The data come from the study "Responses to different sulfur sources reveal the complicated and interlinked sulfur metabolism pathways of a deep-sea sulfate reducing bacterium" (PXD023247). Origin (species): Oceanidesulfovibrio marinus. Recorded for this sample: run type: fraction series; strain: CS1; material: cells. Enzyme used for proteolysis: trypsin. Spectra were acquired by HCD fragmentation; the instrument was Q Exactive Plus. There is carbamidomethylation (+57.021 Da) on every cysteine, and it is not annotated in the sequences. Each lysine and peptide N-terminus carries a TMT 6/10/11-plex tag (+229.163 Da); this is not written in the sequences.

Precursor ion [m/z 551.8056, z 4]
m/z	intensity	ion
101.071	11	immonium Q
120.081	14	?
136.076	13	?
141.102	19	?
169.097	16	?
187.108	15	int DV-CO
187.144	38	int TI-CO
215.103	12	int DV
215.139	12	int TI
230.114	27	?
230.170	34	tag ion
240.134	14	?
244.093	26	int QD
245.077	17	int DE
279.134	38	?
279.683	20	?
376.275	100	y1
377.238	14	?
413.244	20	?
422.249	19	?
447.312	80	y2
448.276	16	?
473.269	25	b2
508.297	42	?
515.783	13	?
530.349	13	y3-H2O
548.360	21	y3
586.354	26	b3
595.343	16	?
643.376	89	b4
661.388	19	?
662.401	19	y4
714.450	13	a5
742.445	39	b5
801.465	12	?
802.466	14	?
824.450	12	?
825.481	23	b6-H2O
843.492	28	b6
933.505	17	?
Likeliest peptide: GWIGVTIQDVDENTAK
Estimated confidence: 99%
Other candidates: -
Error: +1.9 ppm
Share of listed intensity explained: 63%
Backbone bonds with an ion: 9 of 15